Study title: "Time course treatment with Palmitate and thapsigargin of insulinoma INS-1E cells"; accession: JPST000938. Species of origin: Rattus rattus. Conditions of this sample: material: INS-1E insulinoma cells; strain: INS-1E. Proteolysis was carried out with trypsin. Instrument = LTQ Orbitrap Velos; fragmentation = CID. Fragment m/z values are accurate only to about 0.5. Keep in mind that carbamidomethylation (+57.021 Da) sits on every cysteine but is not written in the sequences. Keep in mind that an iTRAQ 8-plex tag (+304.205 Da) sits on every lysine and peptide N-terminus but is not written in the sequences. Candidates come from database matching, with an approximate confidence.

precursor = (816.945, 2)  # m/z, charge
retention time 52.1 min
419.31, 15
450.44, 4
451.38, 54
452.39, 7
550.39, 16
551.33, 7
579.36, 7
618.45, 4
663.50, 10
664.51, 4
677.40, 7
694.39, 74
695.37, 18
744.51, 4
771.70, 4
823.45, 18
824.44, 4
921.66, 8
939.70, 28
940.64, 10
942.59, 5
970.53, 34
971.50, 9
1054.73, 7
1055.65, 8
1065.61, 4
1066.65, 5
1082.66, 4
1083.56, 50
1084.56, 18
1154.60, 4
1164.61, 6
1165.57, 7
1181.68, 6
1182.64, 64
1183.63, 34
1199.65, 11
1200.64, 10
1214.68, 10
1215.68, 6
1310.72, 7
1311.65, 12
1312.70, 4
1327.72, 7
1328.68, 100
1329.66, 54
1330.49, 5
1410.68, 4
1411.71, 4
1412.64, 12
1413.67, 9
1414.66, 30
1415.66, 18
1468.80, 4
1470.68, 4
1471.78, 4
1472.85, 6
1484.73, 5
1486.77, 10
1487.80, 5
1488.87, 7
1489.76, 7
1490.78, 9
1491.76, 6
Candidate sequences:
1. NCDEFLVK, 0.99
Modified residues: only the fixed ones | Formula: C58[13C]14H117N17[15N]2O21S | Share of listed intensity explained: 57% | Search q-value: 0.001 | Neutral mass: 1631.875 Da | Residues the ladder does not order: none
Assigned peaks:
- 419.31: b1
- 451.38: y1
- 452.39: y1 isotope
- 550.39: y2
- 579.36: b2
- 663.50: y3
- 664.51: y3 isotope
- 677.40: b3-NH3
- 694.39: b3
- 695.37: b3 isotope
- 823.45: b4
- 824.44: b4 isotope
- 921.66: y5-H2O
- 939.70: y5
- 940.64: y5 isotope
- 970.53: b5
- 971.50: b5 isotope
- 1054.73: y6
- 1065.61: b6-H2O
- 1066.65: b6-NH3
- 1083.56: b6
- 1084.56: b6 isotope
- 1154.60: a7
- 1164.61: b7-H2O
- 1165.57: b7-NH3
- 1182.64: b7
- 1183.63: b7 isotope
- 1214.68: y7
- 1215.68: y7 isotope